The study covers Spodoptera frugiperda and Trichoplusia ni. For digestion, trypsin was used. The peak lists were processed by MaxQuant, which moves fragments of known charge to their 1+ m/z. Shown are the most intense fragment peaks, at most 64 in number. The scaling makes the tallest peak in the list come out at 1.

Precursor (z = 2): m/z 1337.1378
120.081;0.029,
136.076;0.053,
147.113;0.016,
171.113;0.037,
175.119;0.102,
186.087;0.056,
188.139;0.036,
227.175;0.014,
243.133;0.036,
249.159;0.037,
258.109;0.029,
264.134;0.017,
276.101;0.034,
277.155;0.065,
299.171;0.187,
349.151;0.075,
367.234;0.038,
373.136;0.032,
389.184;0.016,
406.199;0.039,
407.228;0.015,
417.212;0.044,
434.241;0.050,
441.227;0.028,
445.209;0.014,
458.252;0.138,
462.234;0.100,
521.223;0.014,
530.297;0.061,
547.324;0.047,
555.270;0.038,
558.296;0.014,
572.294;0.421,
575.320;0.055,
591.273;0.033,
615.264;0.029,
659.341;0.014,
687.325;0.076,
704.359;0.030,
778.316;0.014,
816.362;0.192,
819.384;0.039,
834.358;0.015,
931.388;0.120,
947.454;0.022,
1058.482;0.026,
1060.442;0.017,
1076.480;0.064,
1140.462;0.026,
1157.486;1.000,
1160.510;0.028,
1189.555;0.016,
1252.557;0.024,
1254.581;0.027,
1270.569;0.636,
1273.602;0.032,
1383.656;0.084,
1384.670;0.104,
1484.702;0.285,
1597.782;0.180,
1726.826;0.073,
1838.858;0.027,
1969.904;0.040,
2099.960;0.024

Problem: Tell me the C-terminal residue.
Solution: Arginine (R).

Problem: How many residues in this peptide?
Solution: Length: 22 residues.

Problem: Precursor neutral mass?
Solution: 2672.261 Da, where the mass equals 2 times (m/z − 1.00728).

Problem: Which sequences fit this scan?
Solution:
#1 LGQYLEDQELTILPEDEDNPWR - 0.99

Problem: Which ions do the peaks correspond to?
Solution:
| m/z | ion |
|---|---|
| 136.076 | imm Y |
| 171.113 | b2 |
| 175.119 | y1 |
| 186.087 | GQ internal |
| 227.175 | IL internal |
| 243.133 | LE internal |
| 249.159 | YL-CO internal |
| 258.109 | QE internal |
| 277.155 | YL internal |
| 299.171 | b3 |
| 349.151 | GQY internal |
| 373.136 | EDQ internal |
| 406.199 | YLE internal |
| 434.241 | a4 |
| 441.227 | y3-NH3 |
| 445.209 | b4-NH3 |
| 458.252 | y3 |
| 462.234 | b4 |
| 521.223 | YLED internal |
| 547.324 | a5 |
| 555.270 | y4-NH3 |
| 558.296 | b5-NH3 |
| 572.294 | y4 |
| 575.320 | b5 |
| 687.325 | y5 |
| 704.359 | b6 |
| 816.362 | y6 |
| 819.384 | b7 |
| 931.388 | y7 |
| 947.454 | b8 |
| 1058.482 | b9-H2O |
| 1060.442 | y8 |
| 1076.480 | b9 |
| 1140.462 | y9-NH3 |
| 1157.486 | y9 |
| 1252.557 | y10-H2O |
| 1270.569 | y10 |
| 1273.602 | b11-NH3 |
| 1383.656 | y11 |
| 1384.670 | y11 isotope |
| 1484.702 | y12 |
| 1597.782 | y13 |
| 1726.826 | y14 |
| 1969.904 | y16 |